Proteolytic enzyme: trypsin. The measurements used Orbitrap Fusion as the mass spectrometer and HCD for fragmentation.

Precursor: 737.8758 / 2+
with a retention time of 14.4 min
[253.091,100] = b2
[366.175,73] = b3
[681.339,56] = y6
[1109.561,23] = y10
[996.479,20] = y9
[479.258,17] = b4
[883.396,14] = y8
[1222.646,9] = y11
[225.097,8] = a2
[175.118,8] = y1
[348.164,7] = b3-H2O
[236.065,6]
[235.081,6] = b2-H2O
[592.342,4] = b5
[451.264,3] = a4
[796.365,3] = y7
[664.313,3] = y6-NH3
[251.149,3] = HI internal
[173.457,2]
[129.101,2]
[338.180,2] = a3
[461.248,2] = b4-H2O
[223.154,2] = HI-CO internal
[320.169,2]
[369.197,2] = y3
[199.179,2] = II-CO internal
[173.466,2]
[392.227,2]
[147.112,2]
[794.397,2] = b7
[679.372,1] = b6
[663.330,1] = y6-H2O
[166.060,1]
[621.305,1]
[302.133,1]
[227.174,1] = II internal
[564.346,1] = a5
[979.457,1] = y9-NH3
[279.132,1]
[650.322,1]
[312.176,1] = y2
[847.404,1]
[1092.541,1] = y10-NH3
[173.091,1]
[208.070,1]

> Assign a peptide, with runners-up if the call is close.
DHIILSDPNTGHR (secure, 99%)

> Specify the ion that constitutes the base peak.
The signal at m/z 253.091 corresponds to b2, namely the first 2 residues (DH), charge 1+.

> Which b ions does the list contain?
b2, b3, b4, b5, b6 and b7.

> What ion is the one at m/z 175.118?
At m/z 175.118 the ion is y1, which denotes the last residue (R), charge 1+.